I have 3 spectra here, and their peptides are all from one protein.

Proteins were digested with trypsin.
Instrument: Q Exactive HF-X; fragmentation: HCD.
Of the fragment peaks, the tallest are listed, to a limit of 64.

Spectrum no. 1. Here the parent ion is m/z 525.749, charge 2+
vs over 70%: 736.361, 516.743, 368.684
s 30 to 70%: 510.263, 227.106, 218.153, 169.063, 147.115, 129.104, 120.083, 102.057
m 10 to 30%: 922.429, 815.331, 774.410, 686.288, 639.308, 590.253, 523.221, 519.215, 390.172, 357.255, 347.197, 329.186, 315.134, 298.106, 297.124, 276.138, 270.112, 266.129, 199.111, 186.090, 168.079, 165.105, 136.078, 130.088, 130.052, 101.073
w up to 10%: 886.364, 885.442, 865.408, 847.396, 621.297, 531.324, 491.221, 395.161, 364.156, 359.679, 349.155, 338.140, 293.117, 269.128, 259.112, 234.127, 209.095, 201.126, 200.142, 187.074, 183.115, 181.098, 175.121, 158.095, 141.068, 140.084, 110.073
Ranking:
1. QGEPEYEAK (prob. 0.99)
Ions assigned: 101.073 [a1] | 102.057 [imm. E] | 129.104 [y1-H2O] | 130.088 [y1-NH3] | 136.078 [imm. Y] | 147.115 [y1] | 158.095 [a2] | 168.079 [b2-H2O] | 169.063 [b2-NH3] | 186.090 [b2] | 187.074 [internal GE] | 199.111 [internal EP-CO] | 200.142 [y2-H2O] | 201.126 [y2-NH3] | 209.095 [internal EP-H2O] | 218.153 [y2] | 227.106 [internal EP] | 293.117 [internal EY] | 297.124 [b3-H2O] | 298.106 [b3-NH3] | 315.134 [b3] | 329.186 [y3-H2O] | 347.197 [y3] | 359.679 [y6-H2O++] | 364.156 [internal YEA] | 368.684 [y6++] | 390.172 [internal PEY] | 395.161 [b4-NH3] | 510.263 [y4] | 516.743 [prec-H2O++] | 519.215 [internal EPEY] | 523.221 [b5-H2O] | 590.253 [internal PEYEA] | 621.297 [y5-H2O] | 639.308 [y5] | 686.288 [b6-H2O] | 736.361 [y6] | 815.331 [b7-H2O] | 847.396 [y7-H2O] | 865.408 [y7] | 886.364 [b8-H2O] | 922.429 [y8]

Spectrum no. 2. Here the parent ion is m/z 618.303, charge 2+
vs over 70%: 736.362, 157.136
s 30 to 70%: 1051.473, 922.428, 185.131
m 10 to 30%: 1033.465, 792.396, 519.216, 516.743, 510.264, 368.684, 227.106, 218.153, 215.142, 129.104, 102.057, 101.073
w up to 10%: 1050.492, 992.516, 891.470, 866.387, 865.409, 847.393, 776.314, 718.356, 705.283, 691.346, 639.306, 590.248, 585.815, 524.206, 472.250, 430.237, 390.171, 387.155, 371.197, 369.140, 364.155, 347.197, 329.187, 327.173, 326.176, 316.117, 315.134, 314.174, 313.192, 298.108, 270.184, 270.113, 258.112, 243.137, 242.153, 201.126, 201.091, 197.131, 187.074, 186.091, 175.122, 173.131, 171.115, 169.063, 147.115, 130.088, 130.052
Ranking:
1. ALQ[Deamidated]GEPEYEAK (prob. 0.99)
Ions assigned: 102.057 [imm. E] | 129.104 [y1-H2O] | 130.088 [y1-NH3] | 147.115 [y1] | 157.136 [a2] | 185.131 [b2] | 187.074 [internal Q[Deamidated]G] | 201.091 [internal EA] | 201.126 [y2-NH3] | 215.142 [internal LQ[Deamidated]-CO] | 218.153 [y2] | 227.106 [internal EP] | 243.137 [internal LQ[Deamidated]] | 298.108 [internal Q[Deamidated]GE-H2O] | 314.174 [b3] | 316.117 [internal Q[Deamidated]GE] | 329.187 [y3-H2O] | 347.197 [y3] | 364.155 [internal YEA] | 368.684 [y6++] | 371.197 [b4] | 390.171 [internal PEY] | 510.264 [y4] | 519.216 [internal EPEY] | 639.306 [y5] | 718.356 [y6-H2O] | 736.362 [y6] | 847.393 [y7-H2O] | 865.409 [y7] | 922.428 [y8] | 1033.465 [y9-H2O] | 1051.473 [y9]

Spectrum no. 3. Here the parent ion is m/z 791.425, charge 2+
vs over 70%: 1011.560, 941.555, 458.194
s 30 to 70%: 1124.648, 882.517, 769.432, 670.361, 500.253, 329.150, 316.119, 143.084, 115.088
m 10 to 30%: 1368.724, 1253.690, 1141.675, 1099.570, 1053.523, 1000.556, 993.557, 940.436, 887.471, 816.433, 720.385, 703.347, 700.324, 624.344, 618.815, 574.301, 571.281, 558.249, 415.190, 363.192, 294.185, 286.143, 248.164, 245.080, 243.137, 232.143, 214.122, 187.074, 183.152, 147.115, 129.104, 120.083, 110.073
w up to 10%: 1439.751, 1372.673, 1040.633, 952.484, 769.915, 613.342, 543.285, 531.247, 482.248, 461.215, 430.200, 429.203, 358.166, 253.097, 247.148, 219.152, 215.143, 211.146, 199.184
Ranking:
1. [Carbamyl]-VADEIEIVGIHDTK (prob. 0.90)
Ions assigned: 110.073 [imm. H] | 115.088 [a1] | 129.104 [y1-H2O] | 143.084 [b1] | 147.115 [y1] | 187.074 [internal AD] | 214.122 [b2] | 215.143 [internal EI-CO] | 243.137 [internal EI] | 245.080 [internal DE] | 248.164 [y2] | 253.097 [internal HD] | 316.119 [internal ADE] | 329.150 [b3] | 358.166 [internal DEI] | 363.192 [y3] | 429.203 [internal ADEI] | 430.200 [a4] | 458.194 [b4] | 482.248 [y4-H2O] | 500.253 [y4] | 543.285 [a5] | 571.281 [b5] | 613.342 [y5] | 670.361 [y6] | 700.324 [b6] | 720.385 [y13++] | 769.432 [y7] | 882.517 [y8] | 993.557 [y9-H2O] | 1011.560 [y9] | 1124.648 [y10] | 1253.690 [y11] | 1368.724 [y12] | 1439.751 [y13]

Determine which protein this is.
Elongation factor Tu (tuf, A0A1D2KGU1, Brochothrix thermosphacta).

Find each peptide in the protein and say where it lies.
ALQGEPEYEAK (178-188), QGEPEYEAK (180-188), VADEIEIVGIHDTK (239-252).

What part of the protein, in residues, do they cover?
The covered part amounts to 25 of 394 residues (6%).